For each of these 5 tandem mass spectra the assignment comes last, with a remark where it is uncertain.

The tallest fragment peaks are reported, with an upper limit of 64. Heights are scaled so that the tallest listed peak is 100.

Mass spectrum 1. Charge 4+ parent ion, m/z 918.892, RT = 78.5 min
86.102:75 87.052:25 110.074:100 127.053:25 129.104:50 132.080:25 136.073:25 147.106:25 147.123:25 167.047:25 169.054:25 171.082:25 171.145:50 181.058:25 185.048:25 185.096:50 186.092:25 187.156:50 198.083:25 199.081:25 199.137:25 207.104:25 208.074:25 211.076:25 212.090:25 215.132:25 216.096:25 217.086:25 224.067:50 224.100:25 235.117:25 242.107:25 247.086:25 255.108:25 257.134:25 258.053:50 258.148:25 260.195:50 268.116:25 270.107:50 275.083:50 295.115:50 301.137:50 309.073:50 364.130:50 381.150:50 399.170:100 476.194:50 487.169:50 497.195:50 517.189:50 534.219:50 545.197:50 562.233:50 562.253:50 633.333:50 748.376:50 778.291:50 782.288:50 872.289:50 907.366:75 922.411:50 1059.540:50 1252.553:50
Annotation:
| m/z | ion |
|---|---|
| 147.106 | y1 |
| 260.195 | y2 |
| 633.333 | y6 |
| 748.376 | y7 |
| 922.411 | y9 |
| 1059.540 | y10 |
| 399.170 | b3 |
| 562.233 | b4 |
| 778.291 | b6 |
| 907.366 | b7 |
| 129.104 | y1-18 |
| 545.197 | b4-17 |
| 381.150 | b6-17^2 |
| 87.052 | a1 |
| 517.189 | int(HYTD) |
| 110.074 | imm(H) |
| 136.073 | imm(Y) |
Match: NFHYTDENGNGTTINC(+57.02)GGSTNSNGTHSSN(+0.98)GTNTLK
Estimated confidence: possible, 55%
Other contenders: NFHYTDENGNGTTINC(+57.02)GGSTNSDGTHSSNGTNTLK, unlikely, 30%
More than one sequence is compatible with the scan.

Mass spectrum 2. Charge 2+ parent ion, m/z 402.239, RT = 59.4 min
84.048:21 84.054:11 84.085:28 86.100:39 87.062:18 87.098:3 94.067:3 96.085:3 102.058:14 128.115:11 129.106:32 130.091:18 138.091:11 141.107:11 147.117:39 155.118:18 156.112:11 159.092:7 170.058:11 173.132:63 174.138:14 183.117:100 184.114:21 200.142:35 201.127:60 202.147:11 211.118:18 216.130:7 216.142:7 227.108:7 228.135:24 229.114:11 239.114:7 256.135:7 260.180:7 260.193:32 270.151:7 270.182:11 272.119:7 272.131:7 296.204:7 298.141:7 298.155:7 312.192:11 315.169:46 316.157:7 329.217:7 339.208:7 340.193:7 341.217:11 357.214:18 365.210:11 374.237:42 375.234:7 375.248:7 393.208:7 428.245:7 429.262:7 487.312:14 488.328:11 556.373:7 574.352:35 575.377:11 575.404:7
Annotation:
| m/z | ion |
|---|---|
| 147.117 | y1 |
| 260.193 | y2 |
| 374.237 | y3 |
| 487.312 | y4 |
| 574.352 | y5 |
| 229.114 | b2 |
| 316.157 | b3 |
| 130.091 | y1-17 |
| 357.214 | y3-17 |
| 298.141 | b3-18 |
| 102.058 | a1 |
| 201.127 | a2 |
| 393.208 | precursor-17^2 |
| 315.169 | int(SIN) |
| 341.217 | int(INI) |
| 428.245 | int(SINI) |
| 375.234 | y3 13C |
Match: EVSINIK as its M+1 isotope
Estimated confidence: possible, 50%
Other contenders: EVSLNLK as its M+1 isotope, possible, 50%
The I/L forms fit the peaks equally well.

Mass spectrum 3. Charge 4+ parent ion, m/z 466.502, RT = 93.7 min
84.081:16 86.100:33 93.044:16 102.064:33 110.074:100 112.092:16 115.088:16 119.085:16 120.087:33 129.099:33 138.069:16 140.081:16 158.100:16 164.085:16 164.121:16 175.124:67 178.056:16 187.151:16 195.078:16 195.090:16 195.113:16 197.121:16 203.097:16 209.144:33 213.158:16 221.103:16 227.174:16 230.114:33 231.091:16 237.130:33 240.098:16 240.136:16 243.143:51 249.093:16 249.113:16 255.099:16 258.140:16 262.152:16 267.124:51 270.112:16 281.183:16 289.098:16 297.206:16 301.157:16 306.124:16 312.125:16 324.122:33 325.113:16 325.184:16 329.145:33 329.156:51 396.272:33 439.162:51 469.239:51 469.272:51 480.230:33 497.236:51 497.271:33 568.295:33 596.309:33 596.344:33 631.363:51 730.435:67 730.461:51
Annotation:
| m/z | ion |
|---|---|
| 175.124 | y1 |
| 631.363 | y5 |
| 730.435 | y6 |
| 329.156 | b3 |
| 497.236 | b5 |
| 596.309 | b6 |
| 312.125 | b3-17 |
| 480.230 | b5-17 |
| 301.157 | a3 |
| 469.239 | a5 |
| 324.122 | int(GEH) |
Match: GDRPAVVNGEHVIITER as its M+1 isotope
Estimated confidence: possible, 40%
Other contenders: GDRPAVVN(+0.98)GEHVIITER, unlikely, 30%
The 1 Da shift has two readings: isotope or deamidation.

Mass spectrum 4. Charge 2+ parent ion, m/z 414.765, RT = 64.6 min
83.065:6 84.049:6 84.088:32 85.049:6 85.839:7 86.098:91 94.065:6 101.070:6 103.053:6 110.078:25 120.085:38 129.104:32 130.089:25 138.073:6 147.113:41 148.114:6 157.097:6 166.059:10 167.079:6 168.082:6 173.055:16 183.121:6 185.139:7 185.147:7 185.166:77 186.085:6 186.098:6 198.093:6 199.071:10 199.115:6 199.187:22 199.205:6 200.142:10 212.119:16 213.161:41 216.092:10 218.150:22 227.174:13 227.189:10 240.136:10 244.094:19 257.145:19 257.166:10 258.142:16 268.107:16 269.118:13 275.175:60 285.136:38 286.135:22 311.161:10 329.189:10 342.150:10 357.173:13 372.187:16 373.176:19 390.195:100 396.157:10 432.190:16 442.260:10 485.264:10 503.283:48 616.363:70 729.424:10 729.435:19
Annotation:
| m/z | ion |
|---|---|
| 147.113 | y1 |
| 218.150 | y2 |
| 275.175 | y3 |
| 390.195 | y4 |
| 503.283 | y5 |
| 616.363 | y6 |
| 729.435 | y7 |
| 213.161 | b2 |
| 129.104 | y1-18 |
| 130.089 | y1-17 |
| 200.142 | y2-18 |
| 257.166 | y3-18 |
| 258.142 | y3-17 |
| 372.187 | y4-18 |
| 373.176 | y4-17 |
| 185.166 | a2 |
| 173.055 | int(N(+0.98)G) |
| 227.174 | int(LI) |
| 244.094 | int(N(+0.98)GA) |
| 286.135 | int(IN(+0.98)G) |
| 357.173 | int(IN(+0.98)GA) |
| 86.098 | imm(L/I) |
| 148.114 | y1 13C |
Match: VLIIN(+0.98)GAK
Estimated confidence: confident, 99%

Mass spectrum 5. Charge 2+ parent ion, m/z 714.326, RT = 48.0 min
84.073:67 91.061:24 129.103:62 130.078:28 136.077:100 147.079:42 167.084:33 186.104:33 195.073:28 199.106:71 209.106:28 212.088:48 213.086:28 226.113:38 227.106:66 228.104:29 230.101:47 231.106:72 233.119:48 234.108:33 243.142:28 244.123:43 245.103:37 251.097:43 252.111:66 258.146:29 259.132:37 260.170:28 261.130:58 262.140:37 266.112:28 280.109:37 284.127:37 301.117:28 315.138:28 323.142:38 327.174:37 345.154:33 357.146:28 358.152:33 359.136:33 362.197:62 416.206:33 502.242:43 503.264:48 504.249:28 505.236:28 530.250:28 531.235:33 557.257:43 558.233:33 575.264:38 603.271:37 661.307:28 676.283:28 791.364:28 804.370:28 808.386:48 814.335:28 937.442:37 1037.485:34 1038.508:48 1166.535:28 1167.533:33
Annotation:
| m/z | ion |
|---|---|
| 362.197 | y3 |
| 661.307 | y6 |
| 808.386 | y7 |
| 937.442 | y8 |
| 1038.508 | y9 |
| 261.130 | b2 |
| 1167.533 | b10 |
| 129.103 | y1-18 |
| 243.142 | y2-18 |
| 244.123 | y2-17 |
| 416.206 | y4-17 |
| 530.250 | y5-17 |
| 791.364 | y7-17 |
| 575.264 | y10-18^2 |
| 136.077 | imm(Y) |
Match: YPETQ(+0.98)FNNATNK
Estimated confidence: likely, 70%

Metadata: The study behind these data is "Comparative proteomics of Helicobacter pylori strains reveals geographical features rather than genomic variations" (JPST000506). Enzymatic digestion was performed using trypsin.